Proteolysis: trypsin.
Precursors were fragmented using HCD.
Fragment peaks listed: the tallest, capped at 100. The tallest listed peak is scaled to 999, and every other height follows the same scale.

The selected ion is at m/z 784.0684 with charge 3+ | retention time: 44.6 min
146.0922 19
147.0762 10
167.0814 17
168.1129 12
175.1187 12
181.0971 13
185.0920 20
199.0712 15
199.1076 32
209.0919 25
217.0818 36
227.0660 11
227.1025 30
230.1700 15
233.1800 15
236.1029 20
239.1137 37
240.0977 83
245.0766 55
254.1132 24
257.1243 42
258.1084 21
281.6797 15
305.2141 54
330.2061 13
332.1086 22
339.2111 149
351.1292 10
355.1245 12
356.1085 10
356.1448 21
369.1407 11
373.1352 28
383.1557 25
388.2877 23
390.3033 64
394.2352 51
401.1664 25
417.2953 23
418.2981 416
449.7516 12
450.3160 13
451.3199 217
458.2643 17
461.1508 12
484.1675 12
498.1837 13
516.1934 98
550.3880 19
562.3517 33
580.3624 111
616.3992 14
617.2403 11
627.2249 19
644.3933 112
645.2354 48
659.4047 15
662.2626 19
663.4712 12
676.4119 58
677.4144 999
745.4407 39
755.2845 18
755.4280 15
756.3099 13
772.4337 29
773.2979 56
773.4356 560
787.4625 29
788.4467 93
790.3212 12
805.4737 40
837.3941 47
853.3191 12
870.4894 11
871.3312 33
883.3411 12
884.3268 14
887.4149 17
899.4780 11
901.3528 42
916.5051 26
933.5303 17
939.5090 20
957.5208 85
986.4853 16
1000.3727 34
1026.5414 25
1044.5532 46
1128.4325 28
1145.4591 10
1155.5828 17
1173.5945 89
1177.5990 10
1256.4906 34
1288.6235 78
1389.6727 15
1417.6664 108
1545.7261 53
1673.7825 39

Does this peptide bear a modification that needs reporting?
Yes. To report: a TMTpro tag on the N-terminus and a TMTpro tag on K15.

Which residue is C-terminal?
Lysine [K].

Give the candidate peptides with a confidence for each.
- [TMTpro]-LPEEPSSEDEQQPEK[TMTpro] | 0.99

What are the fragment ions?
* 677.4144 = y3
* 773.4356 = b4
* 418.2981 = b1
* 451.3199 = y1
* 339.2111 = y3++
* 644.3933 = b3
* 580.3624 = y2
* 1417.6664 = b10
* 516.1934 = internal-PSSED
* 788.4467 = y4-NH3
* 1173.5945 = b8
* 957.5208 = b6
* 240.0977 = internal-EQ-H2O
* 1288.6235 = b9
* 390.3033 = a1
* 245.0766 = internal-ED
* 305.2141 = tag ion
* 1545.7261 = b11
* 394.2352 = y4-H2O++
* 645.2354 = internal-PSSEDE
* 1044.5532 = b7
* 257.1243 = internal-QQ
* 805.4737 = y4
* 1673.7825 = b12
* 745.4407 = a4
* 217.0818 = internal-SE
* 562.3517 = y2-H2O
* 199.1076 = internal-PE-CO
* 227.1025 = internal-PE
* 787.4625 = y4-H2O
* 373.1352 = internal-DEQ
* 916.5051 = y5-NH3
* 209.0919 = internal-PE-H2O
* 1026.5414 = b7-H2O
* 401.1664 = internal-EPSS
* 332.1086 = internal-SED
* 258.1084 = internal-EQ
* 356.1448 = internal-PEE
* 185.0920 = internal-PS
* 939.5090 = b6-H2O
* 933.5303 = y5
* 1155.5828 = b8-H2O
* 167.0814 = internal-PS-H2O
* 458.2643 = y5-H2O++
* 199.0712 = internal-SE-H2O
* 755.4280 = b4-H2O
* 281.6797 = y2-H2O++
* 1389.6727 = a10
* 659.4047 = y3-H2O
* 616.3992 = a3
* 330.2061 = y3-H2O++
* 355.1245 = internal-DEQ-H2O
* 461.1508 = internal-SEDE
* 227.0660 = internal-ED-H2O
* 870.4894 = b5
* 1177.5990 = y7

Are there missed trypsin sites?
No, none.

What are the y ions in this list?
y1, y2, y3, y4, y5 and y7.

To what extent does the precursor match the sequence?
The expected m/z is 784.0684, making the error 0.0 ppm.